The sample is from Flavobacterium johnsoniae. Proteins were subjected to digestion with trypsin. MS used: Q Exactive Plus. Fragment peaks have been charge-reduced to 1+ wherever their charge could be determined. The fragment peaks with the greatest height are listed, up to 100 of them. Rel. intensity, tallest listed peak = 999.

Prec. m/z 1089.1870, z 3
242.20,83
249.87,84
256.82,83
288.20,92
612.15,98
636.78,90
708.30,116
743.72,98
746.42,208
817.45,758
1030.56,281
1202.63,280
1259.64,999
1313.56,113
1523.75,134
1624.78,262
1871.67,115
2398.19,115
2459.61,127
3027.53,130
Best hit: FGNVGSYNM[Oxidation]DLDPTLTTYGGDNVASNSGILR with an M+1 precursor - moderate or FGN[Deamidated]VGSYNM[Oxidation]DLDPTLTTYGGDNVASNSGILR - very low
Precursor neutral mass: 3264.539 Da (M+1 peak)
Fragment annotation, assuming the first: y2 = 288.20, b7-17 = 708.30, y7 = 746.42, y8 = 817.45, y10 = 1030.56, y12 = 1202.63, y13 = 1259.64, y15 = 1523.75, y16 = 1624.78